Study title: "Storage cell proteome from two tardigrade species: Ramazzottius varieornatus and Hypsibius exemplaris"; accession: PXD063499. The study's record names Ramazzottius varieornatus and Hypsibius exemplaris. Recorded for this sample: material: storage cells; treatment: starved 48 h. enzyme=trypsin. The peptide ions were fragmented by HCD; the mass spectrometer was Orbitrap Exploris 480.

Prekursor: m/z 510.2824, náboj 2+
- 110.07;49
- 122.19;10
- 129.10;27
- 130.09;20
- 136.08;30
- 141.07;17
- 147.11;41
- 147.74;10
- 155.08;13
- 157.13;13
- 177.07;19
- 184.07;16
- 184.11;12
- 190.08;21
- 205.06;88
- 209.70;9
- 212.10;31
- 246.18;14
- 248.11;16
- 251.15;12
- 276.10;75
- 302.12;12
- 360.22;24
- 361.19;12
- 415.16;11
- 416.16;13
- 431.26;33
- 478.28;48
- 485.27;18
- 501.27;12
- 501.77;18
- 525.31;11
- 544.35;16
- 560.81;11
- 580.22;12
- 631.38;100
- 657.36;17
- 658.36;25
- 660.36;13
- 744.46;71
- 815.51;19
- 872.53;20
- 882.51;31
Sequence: M[Oxidation]GAISLANVK
Match probability: 99%
Monoisotopic mass: 1018.5481 Da
Precursor mass error: +2.1 ppm
Taxon: Hypsibius exemplaris
Order taken from the database: none
Identified fragments:
| m/z | ion |
|---|---|
| 129.10 | y1-H2O |
| 130.09 | y1-NH3 |
| 141.07 | b2-CH4SO |
| 147.11 | y1 |
| 177.07 | a2 |
| 205.06 | b2 |
| 212.10 | b3-CH4SO |
| 246.18 | y2 |
| 248.11 | a3 |
| 276.10 | b3 |
| 360.22 | y3 |
| 431.26 | y4 |
| 478.28 | precursor-CH4SO²⁺ |
| 501.77 | precursor-NH3²⁺ |
| 544.35 | y5 |
| 631.38 | y6 |
| 744.46 | y7 |
| 815.51 | y8 |
| 872.53 | y9 |